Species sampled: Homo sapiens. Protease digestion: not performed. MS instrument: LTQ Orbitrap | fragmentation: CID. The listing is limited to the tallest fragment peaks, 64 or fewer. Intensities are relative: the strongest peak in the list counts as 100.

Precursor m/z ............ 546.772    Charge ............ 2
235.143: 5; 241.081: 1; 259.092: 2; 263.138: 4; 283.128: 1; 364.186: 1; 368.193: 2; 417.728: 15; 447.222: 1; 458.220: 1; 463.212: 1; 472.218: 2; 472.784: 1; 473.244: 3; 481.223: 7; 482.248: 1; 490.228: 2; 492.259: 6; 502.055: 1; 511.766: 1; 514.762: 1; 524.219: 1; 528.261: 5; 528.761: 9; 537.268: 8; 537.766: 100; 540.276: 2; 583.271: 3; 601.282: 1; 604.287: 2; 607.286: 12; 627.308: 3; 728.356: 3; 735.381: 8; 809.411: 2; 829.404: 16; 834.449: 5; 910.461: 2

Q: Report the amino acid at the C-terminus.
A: Leucine or isoleucine, written L/I.

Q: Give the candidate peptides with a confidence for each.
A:
1. EEVKDRCTL (very high)

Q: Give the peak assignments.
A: 537.77 -> precursor-18^2, 417.73 -> y7^2, 607.29 -> y5, 735.38 -> y6, 481.22 -> b8^2, 492.26 -> y4, 834.45 -> y7, 583.27 -> b5-18, 473.24 -> y8-18^2, 368.19 -> y6^2, 472.22 -> b8-18^2, 259.09 -> b2, 241.08 -> b2-18, 601.28 -> b5, 482.25 -> y8^2
Probable co-eluting peptide: YVTTSTRTY, charge 2, m/z 546.27; its peaks: 263.14 -> b2, 283.13 -> y2, 364.19 -> b3, 540.28 -> y4, 627.31 -> y5, 728.36 -> y6, 809.41 -> b7, 829.40 -> y7, 910.46 -> b8